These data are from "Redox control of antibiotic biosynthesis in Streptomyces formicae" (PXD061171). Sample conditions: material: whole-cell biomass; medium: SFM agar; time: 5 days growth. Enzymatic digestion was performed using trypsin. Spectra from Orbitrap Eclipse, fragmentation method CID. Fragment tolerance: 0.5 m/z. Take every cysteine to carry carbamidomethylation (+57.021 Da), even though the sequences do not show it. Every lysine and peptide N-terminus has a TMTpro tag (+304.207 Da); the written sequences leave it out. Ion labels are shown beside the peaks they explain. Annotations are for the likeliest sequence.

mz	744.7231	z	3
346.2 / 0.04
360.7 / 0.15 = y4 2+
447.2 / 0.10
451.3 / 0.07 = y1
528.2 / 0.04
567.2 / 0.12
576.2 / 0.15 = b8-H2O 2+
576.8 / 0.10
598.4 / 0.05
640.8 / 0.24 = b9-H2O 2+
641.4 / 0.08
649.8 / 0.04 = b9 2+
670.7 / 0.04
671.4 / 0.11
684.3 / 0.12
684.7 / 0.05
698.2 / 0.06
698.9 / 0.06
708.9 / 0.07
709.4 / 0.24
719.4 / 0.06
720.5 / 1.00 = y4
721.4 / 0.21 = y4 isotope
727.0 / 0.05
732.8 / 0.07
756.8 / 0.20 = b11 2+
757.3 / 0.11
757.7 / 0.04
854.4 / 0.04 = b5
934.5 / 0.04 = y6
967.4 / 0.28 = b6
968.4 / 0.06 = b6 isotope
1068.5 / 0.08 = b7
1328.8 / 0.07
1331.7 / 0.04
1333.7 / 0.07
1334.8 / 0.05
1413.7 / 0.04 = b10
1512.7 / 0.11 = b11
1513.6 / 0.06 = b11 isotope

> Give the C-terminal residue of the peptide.
K = lysine.

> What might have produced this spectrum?
- GDEFTITTEDVPGDK: 99%

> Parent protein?
Pyruvate kinase (KY5_5549c, A0A291QGB3), residues 87 to 101.

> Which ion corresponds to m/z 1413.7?
Ion b10 is the peak at m/z 1413.7: the first 10 residues (GDEFTITTED), charge 1+.

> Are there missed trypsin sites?
No.

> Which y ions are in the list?
y1, y4 and y6.